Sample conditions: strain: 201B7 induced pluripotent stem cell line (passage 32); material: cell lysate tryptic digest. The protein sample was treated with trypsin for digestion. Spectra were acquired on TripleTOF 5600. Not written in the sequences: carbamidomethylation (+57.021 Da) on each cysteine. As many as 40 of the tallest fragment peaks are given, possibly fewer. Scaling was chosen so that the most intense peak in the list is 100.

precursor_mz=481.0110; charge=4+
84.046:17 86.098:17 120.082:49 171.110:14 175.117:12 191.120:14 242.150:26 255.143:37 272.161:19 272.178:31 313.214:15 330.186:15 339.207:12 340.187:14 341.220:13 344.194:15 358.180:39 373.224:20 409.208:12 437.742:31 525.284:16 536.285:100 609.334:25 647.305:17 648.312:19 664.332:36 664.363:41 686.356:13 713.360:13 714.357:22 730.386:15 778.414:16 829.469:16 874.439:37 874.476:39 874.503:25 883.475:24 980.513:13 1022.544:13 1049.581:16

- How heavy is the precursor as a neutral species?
  Result 1920.015 Da; calc: (m/z − 1.00728) × 4.

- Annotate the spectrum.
  Imm-Q-NH3 84.046 | Imm-L/I 86.098 | Imm-F 120.082 | b2 171.110 | y1 175.117 | b3 242.150 | y2-NH3 255.143 | b4 341.220 | y3 373.224 | y7^2 437.742 | y4 536.285 | y5-NH3 647.305 | y5 664.332 | b7-NH3 713.360 | b7 730.386 | b8 829.469 | y7 874.476 | b9-NH3 883.475

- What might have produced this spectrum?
  LGAVFNQVAFPLQYTPR
Assignment confidence: 0.99

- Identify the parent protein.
  Splicing factor 3B subunit 3 (SF3B3, Q15393), residues 770 to 786.

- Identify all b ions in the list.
  b2, b3, b4, b7 and b8.

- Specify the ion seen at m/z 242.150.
  m/z 242.150 is due to b3, that is, the first 3 residues (LGA), charge 1+.